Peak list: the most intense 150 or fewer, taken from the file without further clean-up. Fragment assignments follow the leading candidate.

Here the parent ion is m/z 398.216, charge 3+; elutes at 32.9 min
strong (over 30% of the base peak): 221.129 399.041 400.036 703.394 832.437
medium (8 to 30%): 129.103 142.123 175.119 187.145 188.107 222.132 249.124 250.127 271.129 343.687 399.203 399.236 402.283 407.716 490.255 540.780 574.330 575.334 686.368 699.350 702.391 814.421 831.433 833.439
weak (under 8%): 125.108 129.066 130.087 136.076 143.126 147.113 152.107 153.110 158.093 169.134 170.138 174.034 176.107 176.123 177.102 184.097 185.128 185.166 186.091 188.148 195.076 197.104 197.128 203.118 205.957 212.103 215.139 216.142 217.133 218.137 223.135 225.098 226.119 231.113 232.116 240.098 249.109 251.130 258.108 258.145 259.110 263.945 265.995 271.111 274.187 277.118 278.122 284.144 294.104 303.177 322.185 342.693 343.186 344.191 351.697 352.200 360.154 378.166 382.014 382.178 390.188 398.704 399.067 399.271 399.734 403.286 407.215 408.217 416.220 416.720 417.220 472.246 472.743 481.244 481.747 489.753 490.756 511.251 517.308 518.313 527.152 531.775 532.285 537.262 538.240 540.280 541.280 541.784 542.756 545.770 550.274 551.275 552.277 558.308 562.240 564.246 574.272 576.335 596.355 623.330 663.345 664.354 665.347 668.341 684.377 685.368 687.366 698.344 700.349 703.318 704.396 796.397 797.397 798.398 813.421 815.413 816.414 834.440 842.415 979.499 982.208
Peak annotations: [(175.119, "y1 +R"), (274.187, "y2 +V"), (402.283, "y3 +K"), (517.308, "y4 +D"), (574.330, "y5 +G"), (702.391, "y6 +Q"), (351.697, "y6++"), (831.433, "y7 +E"), (416.220, "y7++"), (489.753, "y8++ +F"), (540.280, "y9++ +T"), (215.139, "b2 +LT"), (158.093, "y1-NH3"), (684.377, "y6-H2O"), (685.368, "y6-NH3"), (342.693, "y6-H2O++"), (343.186, "y6-NH3++"), (813.421, "y7-H2O"), (407.215, "y7-H2O++"), (481.244, "y8-NH3++"), (197.128, "b2-H2O"), (187.145, "a2"), (360.154, "int(TFE-H2O)"), (378.166, "int(TFE)"), (176.123, "y1 iso1"), (188.148, "a2 iso1"), (216.142, "b2 iso1"), (403.286, "y3 iso1"), (481.747, "y8-NH3++ iso1")]
Peptide call: LTFEQGDKVR, probability 0.99
Elemental formula: C52H85N15O17 | Theoretical neutral mass: 1191.6248 Da | Explained intensity: 20% | Bond coverage: 9 of 9

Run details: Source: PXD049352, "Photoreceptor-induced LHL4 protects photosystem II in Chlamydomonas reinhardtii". Sample from Chlamydomonas reinhardtii. The digestion used trypsin. The data come from Orbitrap Exploris 480.